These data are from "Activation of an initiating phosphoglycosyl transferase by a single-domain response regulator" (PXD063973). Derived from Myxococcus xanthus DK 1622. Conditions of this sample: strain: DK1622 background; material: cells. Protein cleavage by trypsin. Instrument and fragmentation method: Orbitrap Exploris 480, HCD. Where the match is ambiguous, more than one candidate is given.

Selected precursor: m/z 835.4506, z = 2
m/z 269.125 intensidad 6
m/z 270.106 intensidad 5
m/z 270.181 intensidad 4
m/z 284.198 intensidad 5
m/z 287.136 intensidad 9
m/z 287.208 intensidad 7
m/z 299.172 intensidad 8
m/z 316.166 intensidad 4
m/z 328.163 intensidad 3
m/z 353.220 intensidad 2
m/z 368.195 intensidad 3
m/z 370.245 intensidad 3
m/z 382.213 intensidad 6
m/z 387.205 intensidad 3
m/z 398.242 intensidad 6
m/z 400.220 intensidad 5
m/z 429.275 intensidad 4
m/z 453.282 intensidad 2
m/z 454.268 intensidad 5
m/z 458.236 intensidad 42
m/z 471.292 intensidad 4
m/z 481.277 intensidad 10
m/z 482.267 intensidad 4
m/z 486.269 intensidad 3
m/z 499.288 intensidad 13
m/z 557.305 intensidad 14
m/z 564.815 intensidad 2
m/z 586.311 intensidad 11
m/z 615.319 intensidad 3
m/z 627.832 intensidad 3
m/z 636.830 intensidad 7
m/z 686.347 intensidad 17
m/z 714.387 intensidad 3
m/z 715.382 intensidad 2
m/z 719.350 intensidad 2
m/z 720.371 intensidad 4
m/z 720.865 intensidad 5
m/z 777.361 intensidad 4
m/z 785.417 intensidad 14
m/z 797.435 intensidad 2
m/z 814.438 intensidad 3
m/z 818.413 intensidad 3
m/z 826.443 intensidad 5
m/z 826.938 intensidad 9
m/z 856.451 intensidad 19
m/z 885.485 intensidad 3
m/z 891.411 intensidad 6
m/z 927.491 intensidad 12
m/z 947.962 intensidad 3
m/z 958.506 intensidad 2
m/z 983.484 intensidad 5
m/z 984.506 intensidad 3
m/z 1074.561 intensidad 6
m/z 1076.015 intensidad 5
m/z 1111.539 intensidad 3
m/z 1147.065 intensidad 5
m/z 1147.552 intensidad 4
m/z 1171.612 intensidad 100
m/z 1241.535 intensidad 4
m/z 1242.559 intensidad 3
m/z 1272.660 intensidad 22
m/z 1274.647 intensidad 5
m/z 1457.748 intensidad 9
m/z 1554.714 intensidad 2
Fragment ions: y4 = 458.236; y5 = 557.305; y6 = 686.347; y7 = 785.417; y8 = 856.451; y9 = 927.491; y10 = 1074.561; y11 = 1171.612; y11++ = 586.311; y12 = 1272.660; y12++ = 636.830; y14 = 1457.748; b3 = 270.181; b4 = 398.242; b5 = 499.288; b9 = 885.485; y12-H2O++ = 627.832; y14-H2O++ = 720.371; y14-NH3++ = 720.865; b5-H2O = 481.277; a4 = 370.245; a5 = 471.292; parent-H2O++ = 826.443; parent-NH3++ = 826.938; internal GQT-H2O = 269.125; internal GQT = 287.136; internal LGQ = 299.172; internal PFA = 316.166; internal PFAA = 387.205; internal LGQT = 400.220; internal PFAAV = 486.269
Hits:
1) VLGQTPFAAVEVPEGR, 99%
Molecular formula: C75H120N20O23
Monoisotopic mass: 1668.8835 Da
Explained intensity: 76%
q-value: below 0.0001
Neutral mass: 1668.887 Da
Order not fixed by the main ion series: V1-L2, P13-R16